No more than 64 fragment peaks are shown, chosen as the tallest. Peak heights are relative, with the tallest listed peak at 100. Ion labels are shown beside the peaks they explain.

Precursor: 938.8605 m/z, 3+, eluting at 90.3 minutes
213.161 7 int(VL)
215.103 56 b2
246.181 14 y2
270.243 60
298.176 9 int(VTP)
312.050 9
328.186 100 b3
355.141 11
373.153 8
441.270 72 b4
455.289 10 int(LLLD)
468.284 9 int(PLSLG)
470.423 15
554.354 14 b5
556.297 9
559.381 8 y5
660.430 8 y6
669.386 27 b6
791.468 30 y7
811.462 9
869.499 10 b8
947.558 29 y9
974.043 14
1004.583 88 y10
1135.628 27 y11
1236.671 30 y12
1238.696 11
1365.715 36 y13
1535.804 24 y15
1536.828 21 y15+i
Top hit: DVLLLDVTPLSLGIETMGGVMTSLIVK (secure)
Elemental formula: C126H220N28O39S2
Monoisotopic mass: 2813.5534 Da
Bond coverage: 16 of 26
Organism: Photorhabdus laumondii

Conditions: Organism of origin: Photorhabdus laumondii. Protease used: trypsin. Tandem mass spectra were obtained on Q Exactive.